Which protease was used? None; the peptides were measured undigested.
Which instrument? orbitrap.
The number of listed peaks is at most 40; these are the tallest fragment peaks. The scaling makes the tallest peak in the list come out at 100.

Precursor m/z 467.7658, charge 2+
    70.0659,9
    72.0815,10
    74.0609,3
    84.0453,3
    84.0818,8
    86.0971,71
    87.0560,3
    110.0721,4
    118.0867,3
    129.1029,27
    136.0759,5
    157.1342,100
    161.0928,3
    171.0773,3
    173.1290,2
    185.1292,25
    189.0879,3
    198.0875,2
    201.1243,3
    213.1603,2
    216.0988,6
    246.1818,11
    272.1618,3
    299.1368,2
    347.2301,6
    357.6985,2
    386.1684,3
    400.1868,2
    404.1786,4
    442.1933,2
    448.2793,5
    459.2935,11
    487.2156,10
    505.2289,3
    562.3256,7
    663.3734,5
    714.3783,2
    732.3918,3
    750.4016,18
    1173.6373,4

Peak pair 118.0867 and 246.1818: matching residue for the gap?
For a gap of 128.0951, the match is lysine (K), with residue mass 128.0950.

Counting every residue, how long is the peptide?
9 amino acid residues.

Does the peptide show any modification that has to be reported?
None.

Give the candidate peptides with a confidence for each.
ALSTNTTKV 0.99

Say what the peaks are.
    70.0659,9 [unassigned]
    72.0815,10 [V immonium]
    74.0609,3 [T immonium]
    84.0453,3 [unassigned]
    84.0818,8 [K-17 immonium]
    86.0971,71 [L/I immonium]
    87.0560,3 [N immonium]
    110.0721,4 [unassigned]
    118.0867,3 [y1]
    129.1029,27 [unassigned]
    136.0759,5 [unassigned]
    157.1342,100 [a2]
    161.0928,3 [internal-ST-28]
    171.0773,3 [internal-ST-18]
    173.1290,2 [internal-LS-28]
    185.1292,25 [b2]
    189.0879,3 [internal-ST]
    198.0875,2 [internal-TN-18]
    201.1243,3 [internal-LS]
    213.1603,2 [unassigned]
    216.0988,6 [internal-TN]
    246.1818,11 [y2]
    272.1618,3 [b3]
    299.1368,2 [unassigned]
    347.2301,6 [y3]
    357.6985,2 [unassigned]
    386.1684,3 [unassigned]
    400.1868,2 [unassigned]
    404.1786,4 [internal-STNT]
    442.1933,2 [unassigned]
    448.2793,5 [y4]
    459.2935,11 [unassigned]
    487.2156,10 [unassigned]
    505.2289,3 [unassigned]
    562.3256,7 [y5]
    663.3734,5 [y6]
    714.3783,2 [unassigned]
    732.3918,3 [y7-18]
    750.4016,18 [y7]
    1173.6373,4 [unassigned]

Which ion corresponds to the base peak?
Assignment for m/z 157.1342: a2, i.e. the first 2 residues (AL), charge 1+, minus CO.